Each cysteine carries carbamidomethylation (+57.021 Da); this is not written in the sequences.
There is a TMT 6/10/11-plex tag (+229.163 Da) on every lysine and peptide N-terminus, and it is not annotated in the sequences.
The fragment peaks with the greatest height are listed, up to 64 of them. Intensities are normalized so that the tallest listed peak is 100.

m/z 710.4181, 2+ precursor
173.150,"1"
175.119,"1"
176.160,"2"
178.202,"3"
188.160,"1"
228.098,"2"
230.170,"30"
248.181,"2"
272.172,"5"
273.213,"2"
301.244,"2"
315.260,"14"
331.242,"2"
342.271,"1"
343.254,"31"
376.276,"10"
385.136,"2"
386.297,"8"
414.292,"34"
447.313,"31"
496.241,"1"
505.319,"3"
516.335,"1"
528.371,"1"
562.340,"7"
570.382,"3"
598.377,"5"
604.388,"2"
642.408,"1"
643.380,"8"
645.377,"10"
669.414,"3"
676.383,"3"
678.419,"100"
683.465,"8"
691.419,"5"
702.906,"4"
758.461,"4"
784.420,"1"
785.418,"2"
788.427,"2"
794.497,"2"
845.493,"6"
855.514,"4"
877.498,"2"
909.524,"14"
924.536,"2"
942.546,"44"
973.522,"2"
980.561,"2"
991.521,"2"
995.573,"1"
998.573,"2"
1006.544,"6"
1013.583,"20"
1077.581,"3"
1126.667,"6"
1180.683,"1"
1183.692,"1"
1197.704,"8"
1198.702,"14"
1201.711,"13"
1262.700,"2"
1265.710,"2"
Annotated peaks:
376.276 → y(1) +K
447.313 → y(2) +A
562.340 → y(3) +D
1006.544 → y(7)
1077.581 → y(8) +A
343.254 → b(1) +L
414.292 → b(2) +A
598.377 → b(4) +PS
973.522 → b(7) +LM(ox)D
645.377 → y(4)-CH4SO
758.461 → y(5)-CH4SO
845.493 → y(6)-CH4SO
942.546 → y(7)-CH4SO
1013.583 → y(8)-CH4SO
794.497 → b(6)-CH4SO
909.524 → b(7)-CH4SO
980.561 → b(8)-CH4SO
315.260 → a(1)
386.297 → a(2)
570.382 → a(4)
678.419 → parent-CH4SO++
230.170 → intact tag
Best candidate: LAPSLM(ox)DAK (99%)
Mods: oxidation on M6 | Formula: C57[13C]8H112N12[15N]2O18S | Theoretical neutral mass: 1418.8209 Da | Precursor mass error: +0.5 ppm | Taxon: Mus musculus | Measured neutral mass: 1418.822 Da | Residues whose order the peaks leave open: P3-S4, L5-M6

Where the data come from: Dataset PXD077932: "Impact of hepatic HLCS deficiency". The sample under study is from Mus musculus. The sample: run type: fraction series; material: liver; genotype: Hlcs floxed; time: 24 h fasted; tmt mix: eGFP-injected control and iCre-injected Hlcs liver knockout; fraction: 7. Proteins were cut into peptides with trypsin. Run on Orbitrap Fusion Lumos, fragmented with HCD.